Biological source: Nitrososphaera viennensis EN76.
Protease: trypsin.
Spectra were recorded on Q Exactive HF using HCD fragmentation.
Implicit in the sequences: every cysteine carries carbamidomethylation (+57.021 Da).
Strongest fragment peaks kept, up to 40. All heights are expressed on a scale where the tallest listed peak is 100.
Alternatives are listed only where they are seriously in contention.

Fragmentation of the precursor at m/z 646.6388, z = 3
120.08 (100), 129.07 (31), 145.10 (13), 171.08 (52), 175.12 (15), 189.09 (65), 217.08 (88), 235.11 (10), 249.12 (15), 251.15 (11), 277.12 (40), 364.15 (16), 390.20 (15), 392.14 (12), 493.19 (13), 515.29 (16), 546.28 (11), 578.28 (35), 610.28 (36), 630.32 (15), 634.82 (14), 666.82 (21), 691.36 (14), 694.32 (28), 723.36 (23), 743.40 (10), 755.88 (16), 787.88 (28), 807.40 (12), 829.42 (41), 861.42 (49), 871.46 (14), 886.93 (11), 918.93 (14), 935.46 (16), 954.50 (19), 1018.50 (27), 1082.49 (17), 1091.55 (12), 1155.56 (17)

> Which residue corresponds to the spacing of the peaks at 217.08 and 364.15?
Between the peaks lies a gap of 147.07, matching phenylalanine (F), for which the residue mass is 147.07.

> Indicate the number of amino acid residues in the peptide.
The peptide is 16 residues long.

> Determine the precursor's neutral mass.
From (m/z − 1.00728) × 3 we get 1936.895 Da.

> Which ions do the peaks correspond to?
y1 +R = 175.12, y6 = 694.32, y7 +L = 807.40, y8 +Q = 935.46, y9 +M(ox) = 1082.49, y10²⁺ +H = 610.28, y11²⁺ +I = 666.82, y12²⁺ +I = 723.36, y13²⁺ +E = 787.88, y14²⁺ +F = 861.42, y15²⁺ +D = 918.93, b2 +TD = 217.08, b3 +F = 364.15, b4 +E = 493.19, y5-CH4SO = 515.29, y6-CH4SO = 630.32, y7-CH4SO = 743.40, y8-CH4SO = 871.46, y9-CH4SO = 1018.50, y10-CH4SO = 1155.56, y10-CH4SO²⁺ = 578.28, y11-CH4SO²⁺ = 634.82, y12-CH4SO²⁺ = 691.36, y13-CH4SO²⁺ = 755.88, y14-CH4SO²⁺ = 829.42, y15-CH4SO²⁺ = 886.93, a2 = 189.09, int. FE-CO = 249.12, int. IH = 251.15, int. FE = 277.12, int. FEI = 390.20, int. DFE = 392.14, imm(F) = 120.08

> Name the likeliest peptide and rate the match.
TDFEIIHM(ox)QLDSM(ox)VAR
Confidence: confident, 99%

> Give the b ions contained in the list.
b2, b3 and b4.

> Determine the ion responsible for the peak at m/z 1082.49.
Assignment for m/z 1082.49: y9, i.e. the last 9 residues (MQLDSMVAR), charge 1+.